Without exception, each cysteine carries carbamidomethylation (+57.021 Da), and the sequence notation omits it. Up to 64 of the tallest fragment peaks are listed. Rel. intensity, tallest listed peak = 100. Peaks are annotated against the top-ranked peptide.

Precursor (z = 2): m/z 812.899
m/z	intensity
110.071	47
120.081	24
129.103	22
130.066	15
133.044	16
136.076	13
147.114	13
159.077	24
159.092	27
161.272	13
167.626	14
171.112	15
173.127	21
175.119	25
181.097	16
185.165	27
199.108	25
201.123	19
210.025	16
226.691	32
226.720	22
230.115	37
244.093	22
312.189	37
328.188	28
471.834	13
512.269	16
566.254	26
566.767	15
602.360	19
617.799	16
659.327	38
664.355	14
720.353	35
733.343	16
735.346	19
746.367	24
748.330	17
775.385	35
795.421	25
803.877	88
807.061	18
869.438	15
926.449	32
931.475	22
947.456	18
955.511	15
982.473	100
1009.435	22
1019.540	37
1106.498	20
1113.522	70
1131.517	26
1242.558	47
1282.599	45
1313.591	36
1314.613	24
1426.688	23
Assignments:
982.473 → y(9)
803.877 → precursor-H2O 2+
1113.522 → y(10)
1242.558 → y(11)
312.189 → b(3)
1313.591 → y(12)
199.108 → b(2)
175.119 → y(1)
1426.688 → y(13)
602.360 → y(6)
512.269 → b(5)
133.044 → C(cam) immonium
181.097 → b(2)-H2O
171.112 → a(2)
136.076 → Y immonium
Top candidate: PTLAEMGCYGLGVTR
ID confidence: probable, 90%
Close rivals: none in contention
Molecular formula: C69H113N19O22S2 | Cleavages seen: 7 of 14 | Protein match: Probable proline--tRNA ligase, mitochondrial (PARS2, Q7L3T8) | Location: 332-346 | Protein's organism: Homo sapiens | Stretches of unproven order: P1-T2, G7-Y9, G10-T14

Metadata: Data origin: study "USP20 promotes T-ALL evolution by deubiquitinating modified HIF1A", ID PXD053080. The sample was taken from Homo sapiens. The sample: material: cell lysate immunoprecipitate; genotype: USP20-Flag overexpression; treatment: anti-Flag (USP20-Flag) pull-down. Digestion was done with trypsin. Instrument | Orbitrap Exploris 480. Fragment peaks have been charge-reduced to 1+ wherever their charge could be determined.